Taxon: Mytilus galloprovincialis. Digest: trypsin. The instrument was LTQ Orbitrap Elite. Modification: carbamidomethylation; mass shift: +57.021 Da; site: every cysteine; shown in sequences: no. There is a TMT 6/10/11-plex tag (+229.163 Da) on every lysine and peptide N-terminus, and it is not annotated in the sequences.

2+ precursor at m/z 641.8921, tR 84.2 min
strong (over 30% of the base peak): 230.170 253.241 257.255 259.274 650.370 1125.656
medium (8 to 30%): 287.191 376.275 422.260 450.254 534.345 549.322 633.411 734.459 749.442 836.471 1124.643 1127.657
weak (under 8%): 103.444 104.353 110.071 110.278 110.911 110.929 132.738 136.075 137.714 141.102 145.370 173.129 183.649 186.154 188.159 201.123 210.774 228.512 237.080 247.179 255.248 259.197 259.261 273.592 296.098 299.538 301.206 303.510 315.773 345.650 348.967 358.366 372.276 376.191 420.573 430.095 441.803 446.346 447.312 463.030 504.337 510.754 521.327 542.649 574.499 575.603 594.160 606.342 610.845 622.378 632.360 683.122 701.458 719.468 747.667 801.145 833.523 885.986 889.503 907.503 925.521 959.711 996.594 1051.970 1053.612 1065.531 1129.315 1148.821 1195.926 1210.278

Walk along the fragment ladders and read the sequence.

The precursor's neutral mass is 1281.770 Da, given m/z 641.8921 and charge 2+.

Start at 19.018 (water plus a proton) and follow the y series from the C-terminus:
y1 376.275: +357.257 = K(+229.16)
y2 447.312: +71.037 = A
y3 534.345: +87.033 = S
y4 633.411: +99.066 = V
y5 734.459: +101.048 = T
y6 833.523: +99.064 = V
y7 996.594: +163.071 = Y
Delta (MH+ - last y): 286.18 = G with the terminal +229.16

b series, reading in from the N-terminus, initial value a proton (1.007):
b1 287.191: +286.184 = G with the terminal +229.16
b2 450.254: +163.063 = Y
b3 549.322: +99.068 = V
b4 650.370: +101.048 = T
b5 749.442: +99.072 = V
b6 836.471: +87.029 = S
b7 907.503: +71.032 = A
(MH+ - H2O) less the final b ion: 357.26 = K(+229.16)

Matched to GYVTVSAK, 1281.770 Da calc.

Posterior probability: 0.99
Labelled peaks:
m/z 376.275: y1+ +K
m/z 447.312: y2+ +A
m/z 534.345: y3+ +S
m/z 633.411: y4+ +V
m/z 734.459: y5+ +T
m/z 833.523: y6+ +V
m/z 996.594: y7+ +Y
m/z 287.191: b1+ +G
m/z 450.254: b2+ +Y
m/z 549.322: b3+ +V
m/z 650.370: b4+ +T
m/z 749.442: b5+ +V
m/z 836.471: b6+ +S
m/z 907.503: b7+ +A
m/z 632.360: b4-H2O+
m/z 889.503: b7-H2O+
m/z 259.197: a1+
m/z 422.260: a2+
m/z 521.327: a3+
m/z 622.378: a4+
m/z 136.075: imm(Y)
m/z 230.170: whole tag